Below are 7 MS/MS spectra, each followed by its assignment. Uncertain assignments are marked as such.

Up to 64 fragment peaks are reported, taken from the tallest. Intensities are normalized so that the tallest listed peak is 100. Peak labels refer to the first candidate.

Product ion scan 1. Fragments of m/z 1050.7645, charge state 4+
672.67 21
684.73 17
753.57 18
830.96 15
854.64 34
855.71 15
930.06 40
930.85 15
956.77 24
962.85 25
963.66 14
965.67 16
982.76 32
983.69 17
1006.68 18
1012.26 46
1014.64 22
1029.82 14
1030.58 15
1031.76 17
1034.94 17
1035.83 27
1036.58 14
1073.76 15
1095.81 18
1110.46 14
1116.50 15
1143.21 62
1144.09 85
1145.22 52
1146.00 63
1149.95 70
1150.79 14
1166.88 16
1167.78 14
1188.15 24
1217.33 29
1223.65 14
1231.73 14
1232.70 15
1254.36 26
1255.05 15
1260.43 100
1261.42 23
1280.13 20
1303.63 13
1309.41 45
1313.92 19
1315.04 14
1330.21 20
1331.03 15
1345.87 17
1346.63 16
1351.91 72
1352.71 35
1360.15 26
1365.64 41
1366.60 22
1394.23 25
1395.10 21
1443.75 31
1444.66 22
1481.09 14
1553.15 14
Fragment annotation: 1365.64 = b26^2, 854.64 = y7, 855.71 = y7 13C
Leading candidate: SDIPGHVYDVVNALPSNAHPMTQLTAGVM[+15.9949]ALQTDSEFQK with an M+2 precursor
Reliability: 35%
Alternative assignments: SDIPGHVYDVVNALPSNAHPM[+15.9949]TQLTAGVMALQTDSEFQK with an M+2 precursor - 20%

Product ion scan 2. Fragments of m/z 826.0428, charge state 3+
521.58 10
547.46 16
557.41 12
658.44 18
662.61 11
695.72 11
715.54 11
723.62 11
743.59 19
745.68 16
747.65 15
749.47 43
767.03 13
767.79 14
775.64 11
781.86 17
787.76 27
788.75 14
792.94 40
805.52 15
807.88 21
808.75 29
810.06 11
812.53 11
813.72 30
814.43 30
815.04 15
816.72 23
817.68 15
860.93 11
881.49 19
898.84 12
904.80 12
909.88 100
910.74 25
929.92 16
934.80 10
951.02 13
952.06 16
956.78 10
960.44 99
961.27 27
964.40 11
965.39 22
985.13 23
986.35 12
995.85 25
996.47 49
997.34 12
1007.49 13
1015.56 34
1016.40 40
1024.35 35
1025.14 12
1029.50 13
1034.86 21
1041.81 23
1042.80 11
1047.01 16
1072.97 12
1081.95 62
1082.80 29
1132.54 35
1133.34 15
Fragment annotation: 909.88 = y16^2, 960.44 = y17^2, 1081.95 = y19^2, 1024.35 = y18^2, 1132.54 = y20^2, 965.39 = b17^2, 881.49 = y15^2, 547.46 = y5
Leading candidate: DPTDQTGIDN[+0.9840]FMVHELDGTQNK
Reliability: 85%
Alternative assignments: nothing close
Mods: deamidation on N10
Calculated monoisotopic mass: 2475.0860 Da
Matched intensity: 27%

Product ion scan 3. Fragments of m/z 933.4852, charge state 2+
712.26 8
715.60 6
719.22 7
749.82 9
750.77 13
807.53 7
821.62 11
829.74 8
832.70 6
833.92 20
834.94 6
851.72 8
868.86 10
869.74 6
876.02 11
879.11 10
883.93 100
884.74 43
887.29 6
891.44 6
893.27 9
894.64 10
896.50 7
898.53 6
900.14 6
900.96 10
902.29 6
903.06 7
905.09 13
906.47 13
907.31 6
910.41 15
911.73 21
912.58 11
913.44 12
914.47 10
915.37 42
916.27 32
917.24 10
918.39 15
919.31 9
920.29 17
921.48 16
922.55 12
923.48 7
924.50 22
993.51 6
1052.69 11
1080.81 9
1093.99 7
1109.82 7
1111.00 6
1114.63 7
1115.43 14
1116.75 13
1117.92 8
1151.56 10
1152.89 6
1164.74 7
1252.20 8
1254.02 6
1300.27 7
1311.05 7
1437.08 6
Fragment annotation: 924.50 = p-H2O^2, 1116.75 = y11, 1151.56 = b11, 1117.92 = y11 13C, 715.60 = y7
Leading candidate: LAEELGHTANN[+0.9840]GLDIAVK
Reliability: 45%
Alternative assignments: LAEELGHTAN[+0.9840]NGLDIAVK - 10%

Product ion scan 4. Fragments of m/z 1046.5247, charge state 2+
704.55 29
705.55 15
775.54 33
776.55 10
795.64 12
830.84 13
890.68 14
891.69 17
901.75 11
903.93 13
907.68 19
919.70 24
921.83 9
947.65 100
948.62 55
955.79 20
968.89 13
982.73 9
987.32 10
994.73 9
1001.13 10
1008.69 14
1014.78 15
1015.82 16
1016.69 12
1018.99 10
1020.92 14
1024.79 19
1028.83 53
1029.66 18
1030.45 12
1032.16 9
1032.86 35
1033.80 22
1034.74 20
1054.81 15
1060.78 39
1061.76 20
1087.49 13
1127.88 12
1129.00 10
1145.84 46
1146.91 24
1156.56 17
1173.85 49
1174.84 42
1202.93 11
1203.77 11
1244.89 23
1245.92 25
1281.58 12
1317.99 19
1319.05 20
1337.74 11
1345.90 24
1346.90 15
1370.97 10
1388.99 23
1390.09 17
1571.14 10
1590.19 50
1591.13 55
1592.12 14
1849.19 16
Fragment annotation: 947.65 = y9, 1591.13 = y15 13C, 948.62 = y9 13C, 1590.19 = y15, 1173.85 = y11, 1145.84 = b10, 1174.84 = y11 13C, 1060.78 = y10, 1032.86 = b9, 775.54 = y7, 704.55 = y6, 1345.90 = y13, 1146.91 = b10 13C, 919.70 = b8, 1244.89 = y12, 1388.99 = b13, 1033.80 = b9 13C, 1061.76 = y10 13C, 1317.99 = b12, 891.69 = a8, 1390.09 = b13 13C, 1849.19 = b17, 1014.78 = b9-H2O, 705.55 = y6 13C, 1346.90 = y13 13C, 890.68 = y8, 968.89 = y17^2, 1127.88 = b10-H2O, 795.64 = y15^2, 1202.93 = b11, 1203.77 = b11 13C, 1370.97 = b13-H2O, 776.55 = y7 13C, 1129.00 = b10-H2O 13C
Leading candidate: GVW[+31.9898]QPFTALLGDAPDTFPK
Reliability: 85%
Alternative assignments: nothing close
Mods: dioxidation on W3
Calculated monoisotopic mass: 2091.0313 Da
Matched intensity: 67%

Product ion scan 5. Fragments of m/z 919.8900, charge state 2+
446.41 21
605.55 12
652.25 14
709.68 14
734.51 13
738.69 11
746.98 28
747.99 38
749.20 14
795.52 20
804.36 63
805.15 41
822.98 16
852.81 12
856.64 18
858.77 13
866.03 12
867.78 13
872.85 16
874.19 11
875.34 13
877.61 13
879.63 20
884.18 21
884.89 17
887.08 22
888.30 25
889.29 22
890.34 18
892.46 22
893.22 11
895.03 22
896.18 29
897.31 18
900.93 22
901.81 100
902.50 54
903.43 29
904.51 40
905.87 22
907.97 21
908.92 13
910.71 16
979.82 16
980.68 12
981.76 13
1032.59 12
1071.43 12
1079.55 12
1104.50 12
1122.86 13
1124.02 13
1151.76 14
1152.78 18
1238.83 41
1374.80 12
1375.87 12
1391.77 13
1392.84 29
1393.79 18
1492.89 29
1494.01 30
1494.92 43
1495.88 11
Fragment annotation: no ion series assigned
Leading candidate: none found

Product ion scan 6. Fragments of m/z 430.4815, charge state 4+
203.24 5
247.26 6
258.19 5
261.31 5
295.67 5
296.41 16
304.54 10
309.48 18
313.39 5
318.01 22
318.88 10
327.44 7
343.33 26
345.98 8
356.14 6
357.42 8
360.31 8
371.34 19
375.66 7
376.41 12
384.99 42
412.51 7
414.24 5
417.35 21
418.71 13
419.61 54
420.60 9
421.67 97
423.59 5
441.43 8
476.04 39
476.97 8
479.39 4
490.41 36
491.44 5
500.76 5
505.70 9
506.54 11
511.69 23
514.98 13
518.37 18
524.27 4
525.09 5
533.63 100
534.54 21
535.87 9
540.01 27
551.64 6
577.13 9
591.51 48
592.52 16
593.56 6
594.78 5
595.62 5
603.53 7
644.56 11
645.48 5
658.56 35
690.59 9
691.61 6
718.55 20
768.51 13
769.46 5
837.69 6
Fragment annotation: 533.63 = y9^2, 419.61 = y7^2, 591.51 = y5, 384.99 = b8^2 or y10^3, 476.04 = y8^2, 296.41 = y5^2, 592.52 = y5 13C, 768.51 = b8, 514.98 = b10^2, 577.13 = y10^2, 505.70 = b10-H2O^2, 535.87 = y15^3, 690.59 = y6, 441.43 = b9^2, 357.42 = y3, 837.69 = y7, 769.46 = b8 13C, 479.39 = b5
Leading candidate: LGHGNSSDLFVPHPIK with an M+1 precursor
Reliability: 99%
Alternative assignments: nothing close
Mods: none
Calculated monoisotopic mass: 1716.8948 Da
Matched intensity: 40%

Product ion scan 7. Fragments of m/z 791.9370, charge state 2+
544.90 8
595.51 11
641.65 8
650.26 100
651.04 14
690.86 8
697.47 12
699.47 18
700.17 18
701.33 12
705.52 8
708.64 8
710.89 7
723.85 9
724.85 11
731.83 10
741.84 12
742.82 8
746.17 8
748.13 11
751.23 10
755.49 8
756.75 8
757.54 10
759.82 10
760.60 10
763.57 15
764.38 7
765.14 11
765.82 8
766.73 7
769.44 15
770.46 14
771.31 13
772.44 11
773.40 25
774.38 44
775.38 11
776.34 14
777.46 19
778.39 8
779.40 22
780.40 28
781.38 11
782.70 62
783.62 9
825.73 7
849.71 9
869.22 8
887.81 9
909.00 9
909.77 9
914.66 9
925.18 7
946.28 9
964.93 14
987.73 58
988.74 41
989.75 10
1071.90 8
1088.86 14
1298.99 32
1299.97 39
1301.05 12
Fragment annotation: 650.26 = y12^2, 782.70 = p-H2O^2, 987.73 = y9, 988.74 = y9 13C, 1298.99 = y12, 763.57 = b8, 1088.86 = y10, 748.13 = y14^2, 595.51 = b6, 544.90 = y10^2, 1071.90 = y10-NH3, 764.38 = b8 13C
Leading candidate: SPVPLTPAYEGPVVR with an M+1 precursor
Reliability: 25%
Alternative assignments: nothing close

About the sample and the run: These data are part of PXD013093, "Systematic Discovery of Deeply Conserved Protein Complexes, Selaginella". Taxon: Selaginella moellendorffii. The protease used was trypsin. Instrument for these spectra: Orbitrap Fusion Lumos. MS2 resolution: low (0.5 m/z tolerance).